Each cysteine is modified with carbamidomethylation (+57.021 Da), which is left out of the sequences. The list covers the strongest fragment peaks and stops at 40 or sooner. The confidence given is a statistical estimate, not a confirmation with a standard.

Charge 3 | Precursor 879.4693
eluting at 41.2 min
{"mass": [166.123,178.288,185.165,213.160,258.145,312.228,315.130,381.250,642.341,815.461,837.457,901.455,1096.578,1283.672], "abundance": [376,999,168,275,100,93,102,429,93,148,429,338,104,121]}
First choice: LVVFHGLEGSLNSPYAHGLVEAAQK [60%]
Observed mass: 2635.386 Da
Fragment ions: 185.17 a2; 213.16 b2; 258.15 y2-NH3; 312.23 b3; 642.34 y12^2; 815.46 y8; 1283.67 y12

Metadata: In terms of species, the sample is from Escherichia coli. Conditions of this sample: run type: fraction series; strain: K12; material: affinity pull-down eluate from cell lysate; genotype: SPA-tagged nusG; treatment: anti-FLAG pull-down, bait NusG; extract: sulfo-SDA crosslinked tryptic peptides, peptide size exclusion fraction; fraction: SEC fraction 07. The peptides come from proteins digested with trypsin. The instrument in this experiment was Orbitrap Fusion Lumos.